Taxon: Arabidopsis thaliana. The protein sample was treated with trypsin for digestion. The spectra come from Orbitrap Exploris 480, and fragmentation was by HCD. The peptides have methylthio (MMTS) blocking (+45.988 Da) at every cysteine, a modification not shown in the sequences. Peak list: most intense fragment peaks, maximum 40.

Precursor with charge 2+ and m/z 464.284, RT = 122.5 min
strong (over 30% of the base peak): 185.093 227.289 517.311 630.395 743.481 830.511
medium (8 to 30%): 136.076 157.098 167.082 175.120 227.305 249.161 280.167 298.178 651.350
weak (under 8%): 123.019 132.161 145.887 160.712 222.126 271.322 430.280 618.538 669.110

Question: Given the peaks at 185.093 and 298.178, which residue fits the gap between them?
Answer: The spacing of 113.085 matches leucine or isoleucine (L/I), whose residue mass is 113.084.

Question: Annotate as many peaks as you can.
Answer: 175.120 [y1 +R]; 430.280 [y4 +AAL]; 517.311 [y5 +S]; 630.395 [y6 +I]; 743.481 [y7 +I]; 830.511 [y8 +S]; 185.093 [b2 +PS]; 298.178 [b3 +I]; 167.082 [b2-H2O]; 280.167 [b3-H2O]; 157.098 [a2]

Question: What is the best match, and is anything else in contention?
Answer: PSIISAALR, near certain, 99%

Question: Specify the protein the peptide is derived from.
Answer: Acetyl-CoA carboxylase 1 (ACC1, Q38970), residues 1148 to 1156 (not unique: other genes encoding it, 3).

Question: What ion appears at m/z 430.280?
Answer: m/z 430.280: y4, the last 4 residues (AALR), charge 1+.

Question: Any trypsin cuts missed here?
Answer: None present.

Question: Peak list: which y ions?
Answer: y1, y4, y5, y6, y7 and y8.